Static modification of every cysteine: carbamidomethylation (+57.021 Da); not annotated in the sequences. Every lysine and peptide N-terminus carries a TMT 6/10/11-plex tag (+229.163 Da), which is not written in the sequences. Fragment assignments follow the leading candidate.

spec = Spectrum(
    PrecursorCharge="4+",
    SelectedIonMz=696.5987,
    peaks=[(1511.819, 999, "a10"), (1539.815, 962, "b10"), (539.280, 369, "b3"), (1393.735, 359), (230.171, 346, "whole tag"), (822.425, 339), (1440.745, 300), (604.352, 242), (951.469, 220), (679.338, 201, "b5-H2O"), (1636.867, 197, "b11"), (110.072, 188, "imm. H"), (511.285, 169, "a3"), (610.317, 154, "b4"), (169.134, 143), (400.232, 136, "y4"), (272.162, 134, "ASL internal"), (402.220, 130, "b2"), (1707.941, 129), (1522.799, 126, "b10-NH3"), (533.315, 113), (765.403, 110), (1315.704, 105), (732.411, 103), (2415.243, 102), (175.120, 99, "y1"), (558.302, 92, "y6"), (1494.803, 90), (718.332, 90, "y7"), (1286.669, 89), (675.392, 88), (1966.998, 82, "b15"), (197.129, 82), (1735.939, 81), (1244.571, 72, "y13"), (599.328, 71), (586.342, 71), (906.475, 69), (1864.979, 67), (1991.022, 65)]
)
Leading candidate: GDHASLENEKPGTGDVCSAPAGR, probability 90%
PTMs: only the fixed ones
Formula: C109[13C]8H189N33[15N]2O41S
Mass error: -1.9 ppm
Backbone bonds with an ion: 10 of 22
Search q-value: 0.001
From protein: Raftlin (RFTN1, Q14699)
Protein's organism: Homo sapiens

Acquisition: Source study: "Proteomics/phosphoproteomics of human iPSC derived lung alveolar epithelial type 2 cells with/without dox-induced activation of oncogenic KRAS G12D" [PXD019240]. The sample comes from Homo sapiens. Experimental condition: strain: iPSC line with NKX2-1 GFP and SFTPC tdTomato reporters; material: iPSC-derived alveolar epithelial type 2 cells; genotype: doxycycline-inducible KRAS G12D in AAVS1; extract: whole proteome; tmt mix: doxycycline vs vehicle. Protease used: trypsin. Spectra were acquired on Q Exactive HF-X. Fragment peaks have been charge-reduced to 1+ wherever their charge could be determined.